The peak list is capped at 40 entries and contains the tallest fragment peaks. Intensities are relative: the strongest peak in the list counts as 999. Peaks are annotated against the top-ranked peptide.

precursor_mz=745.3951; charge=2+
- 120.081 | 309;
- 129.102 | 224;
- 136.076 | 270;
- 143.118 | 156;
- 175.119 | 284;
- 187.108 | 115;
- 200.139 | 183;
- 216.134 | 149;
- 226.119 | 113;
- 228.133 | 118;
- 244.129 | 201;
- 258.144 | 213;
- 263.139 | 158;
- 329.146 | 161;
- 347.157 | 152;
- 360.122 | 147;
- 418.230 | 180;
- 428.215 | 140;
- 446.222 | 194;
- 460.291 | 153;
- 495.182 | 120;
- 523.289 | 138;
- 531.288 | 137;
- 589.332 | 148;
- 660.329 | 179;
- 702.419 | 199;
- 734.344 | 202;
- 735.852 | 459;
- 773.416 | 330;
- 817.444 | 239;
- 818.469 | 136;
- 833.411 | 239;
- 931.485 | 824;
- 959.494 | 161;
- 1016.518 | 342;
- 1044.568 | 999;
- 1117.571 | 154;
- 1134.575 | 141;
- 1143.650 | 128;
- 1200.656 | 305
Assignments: y1 +R 175.119, y4 +TIA 460.291, y5 +E 589.332, y6 +L 702.419, y7 +D 817.444, y8 +N 931.485, y9 +I 1044.568, y10 +V 1143.650, y11 +G 1200.656, b4 347.157, b5 +V 446.222, b4-H2O 329.146, b5-H2O 428.215, a5 418.230, int(IN-CO) 200.139, int(IN) 228.133, int(TGV) 258.144
Candidate peptides:
* TSTGVINDLETIAR	99%
Modified residues: none | Elemental formula: C62H108N18O24 | Precursor mass error: -1.8 ppm | Explained intensity: 50% | Backbone bonds with an ion: 9 of 13 | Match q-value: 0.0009 | Precursor neutral mass: 1488.776 Da | Cleavage: one end was not made by the enzyme | Order not fixed by the main ion series: T1-T3, T11-A13

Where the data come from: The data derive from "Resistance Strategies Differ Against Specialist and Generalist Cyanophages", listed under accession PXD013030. Proteins were subjected to digestion with trypsin. These are HCD spectra acquired on Q Exactive.